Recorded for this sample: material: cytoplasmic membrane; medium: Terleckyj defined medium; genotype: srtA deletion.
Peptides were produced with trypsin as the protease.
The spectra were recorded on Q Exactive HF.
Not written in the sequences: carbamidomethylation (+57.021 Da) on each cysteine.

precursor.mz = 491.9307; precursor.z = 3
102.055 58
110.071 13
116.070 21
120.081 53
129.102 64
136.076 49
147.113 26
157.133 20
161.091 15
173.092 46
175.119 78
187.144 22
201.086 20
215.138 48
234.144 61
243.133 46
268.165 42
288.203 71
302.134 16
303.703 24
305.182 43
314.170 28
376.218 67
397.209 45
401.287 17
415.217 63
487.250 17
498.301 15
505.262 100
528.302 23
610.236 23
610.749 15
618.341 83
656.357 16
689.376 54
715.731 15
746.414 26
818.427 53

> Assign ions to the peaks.
mz,ion
505.262,y5+
618.341,y6+
376.218,y4+
129.102,y1-H2O+
415.217,b4+
234.144,y2+
102.055,E immonium
689.376,y7+
818.427,y8+
215.138,b2+
173.092,internal-TA
243.133,internal-EL
397.209,b4-H2O+
305.182,y3+
268.165,b3-H2O+
314.170,internal-AEL
147.113,y1+
528.302,b5+
187.144,a2+
201.086,internal-AE
487.250,y5-H2O+
656.357,b6+
302.134,internal-TAE

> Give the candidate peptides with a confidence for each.
LTAELQEAIEAASK [near certain, 99%]

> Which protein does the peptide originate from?
RNA-binding transcriptional accessory protein (IGS65_004305, A0AAX1K4J3), residues 80 to 93.